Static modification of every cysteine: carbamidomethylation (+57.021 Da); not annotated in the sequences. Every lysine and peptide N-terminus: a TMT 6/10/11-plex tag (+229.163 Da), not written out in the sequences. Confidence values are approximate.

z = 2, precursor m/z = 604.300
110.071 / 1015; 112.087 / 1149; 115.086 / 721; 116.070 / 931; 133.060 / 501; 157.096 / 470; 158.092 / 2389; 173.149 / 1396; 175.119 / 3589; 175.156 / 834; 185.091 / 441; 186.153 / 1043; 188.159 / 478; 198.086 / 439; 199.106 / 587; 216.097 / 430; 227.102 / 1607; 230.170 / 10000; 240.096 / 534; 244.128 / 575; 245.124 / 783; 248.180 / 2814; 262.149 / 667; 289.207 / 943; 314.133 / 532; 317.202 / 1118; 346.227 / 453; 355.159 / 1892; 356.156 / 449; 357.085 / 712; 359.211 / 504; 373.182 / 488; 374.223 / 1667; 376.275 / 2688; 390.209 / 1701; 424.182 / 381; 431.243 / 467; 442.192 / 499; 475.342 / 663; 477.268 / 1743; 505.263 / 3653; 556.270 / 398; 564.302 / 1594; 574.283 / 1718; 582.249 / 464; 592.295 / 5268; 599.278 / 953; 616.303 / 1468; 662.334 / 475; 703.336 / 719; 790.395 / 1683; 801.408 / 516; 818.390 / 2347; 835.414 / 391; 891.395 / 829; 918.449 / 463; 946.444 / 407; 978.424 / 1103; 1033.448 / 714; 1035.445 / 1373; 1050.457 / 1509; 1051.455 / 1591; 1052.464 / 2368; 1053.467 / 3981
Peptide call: SGMSPEQSR [0.99]
Modifications: only the fixed ones
Formula: C45[13C]4H83N14[15N]O18S
Bonds covered: 7 of 8
Protein match: Serine/arginine repetitive matrix protein 2 (SRRM2, Q9UQ35)
Species: Homo sapiens
Residues the ladder does not order: P5-E6
Peaks accounted for: Imm-R-NH3 (112.09); y1-NH3 (158.09); y1 (175.12); whole tag (230.17); y2-NH3 (245.12); y2 (262.15); a1 (289.21); internal SPE (314.13); b1 (317.20); a2 (346.23); internal PEQ (355.16); y3-NH3 (373.18); b2 (374.22); y3 (390.21); internal SPEQ (442.19); a3 (477.27); b3 (505.26); a4 (564.30); b4-H2O (574.28); b4 (592.30); y5-NH3 (599.28); y5 (616.30); y6 (703.34); a6 (790.40); b6 (818.39); y8 (891.40); a7 (918.45); b7 (946.44)

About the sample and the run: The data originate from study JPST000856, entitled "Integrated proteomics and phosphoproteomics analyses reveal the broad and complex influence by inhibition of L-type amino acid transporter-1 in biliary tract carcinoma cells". The biological material was derived from Homo sapiens. The sample: strain: KKU-055; material: biliary tract cancer cells; extract: whole proteome. The digesting enzyme was trypsin. What were the spectra measured on? Q Exactive.